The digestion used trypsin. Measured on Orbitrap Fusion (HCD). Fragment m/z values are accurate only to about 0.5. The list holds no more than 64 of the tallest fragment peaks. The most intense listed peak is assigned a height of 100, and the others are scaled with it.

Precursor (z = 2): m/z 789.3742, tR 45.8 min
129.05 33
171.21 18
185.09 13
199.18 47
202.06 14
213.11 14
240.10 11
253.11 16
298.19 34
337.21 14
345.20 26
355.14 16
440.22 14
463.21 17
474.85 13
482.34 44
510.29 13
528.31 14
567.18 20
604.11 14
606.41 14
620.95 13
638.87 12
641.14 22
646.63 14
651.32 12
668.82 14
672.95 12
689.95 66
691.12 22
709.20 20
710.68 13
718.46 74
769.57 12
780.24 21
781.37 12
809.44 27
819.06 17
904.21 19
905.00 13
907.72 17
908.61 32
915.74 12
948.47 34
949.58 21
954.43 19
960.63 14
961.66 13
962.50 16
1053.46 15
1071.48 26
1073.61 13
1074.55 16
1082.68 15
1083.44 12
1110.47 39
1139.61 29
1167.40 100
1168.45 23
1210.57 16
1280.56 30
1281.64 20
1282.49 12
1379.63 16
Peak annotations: {"463.21": "y3 +C[Propionamide]NR", "709.20": "y5 +MD", "780.24": "y6 +A", "1053.46": "y9 +GDT", "1110.47": "y10 +G", "1167.40": "y11 +G", "1280.56": "y12 +L", "1379.63": "y13 +V", "199.18": "b2 +VV", "298.19": "b3 +V", "171.21": "a2", "440.22": "a5", "781.37": "y6 13C", "1168.45": "y11 13C", "1281.64": "y12 13C"}
Sequence: VVVLGGGDTAMDC[Propionamide]NR, 0.70